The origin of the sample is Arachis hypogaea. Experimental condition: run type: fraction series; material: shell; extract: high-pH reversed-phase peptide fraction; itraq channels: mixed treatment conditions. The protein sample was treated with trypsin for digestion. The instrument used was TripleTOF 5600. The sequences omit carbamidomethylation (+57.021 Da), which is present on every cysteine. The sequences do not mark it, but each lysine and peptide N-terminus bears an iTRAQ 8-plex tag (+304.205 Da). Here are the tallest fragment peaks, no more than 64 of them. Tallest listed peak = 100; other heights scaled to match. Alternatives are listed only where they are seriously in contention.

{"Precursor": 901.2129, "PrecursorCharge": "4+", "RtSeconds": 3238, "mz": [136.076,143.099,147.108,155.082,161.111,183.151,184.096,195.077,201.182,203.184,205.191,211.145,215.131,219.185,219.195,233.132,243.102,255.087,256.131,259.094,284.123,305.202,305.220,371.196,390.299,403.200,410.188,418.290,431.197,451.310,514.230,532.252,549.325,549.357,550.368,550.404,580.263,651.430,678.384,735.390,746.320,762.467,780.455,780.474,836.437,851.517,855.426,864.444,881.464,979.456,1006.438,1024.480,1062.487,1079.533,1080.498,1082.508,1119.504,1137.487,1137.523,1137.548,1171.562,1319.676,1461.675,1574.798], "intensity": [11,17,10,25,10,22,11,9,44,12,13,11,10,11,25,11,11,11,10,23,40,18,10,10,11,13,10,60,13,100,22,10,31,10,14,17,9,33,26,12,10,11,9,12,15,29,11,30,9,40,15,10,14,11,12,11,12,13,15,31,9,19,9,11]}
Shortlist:
  LMEGEN[+0.9840]TGPINIGNPGEFTMTELAETVK [90%]
Chemical formula: C142[13C]14H253N37[15N]2O53S2
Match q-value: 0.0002
Precursor neutral mass: 3600.822 Da
Stretches of unproven order: P9-I12, G13-L23, T26-V27
Fragment assignments: 284.123 is int(PGE) | 390.299 is a1+ | 418.290 is b1+ | 451.310 is y1+ | 549.325 is b2+ | 651.430 is y3+ | 678.384 is b3+ | 735.390 is b4+ | 762.467 is y4-H2O+ | 780.474 is y4+ | 851.517 is y5+ | 864.444 is b5+ | 979.456 is b6+ | 1062.487 is b7-H2O+ | 1080.498 is b7+ | 1119.504 is b8-H2O+ | 1137.548 is b8+ | 1574.798 is b12+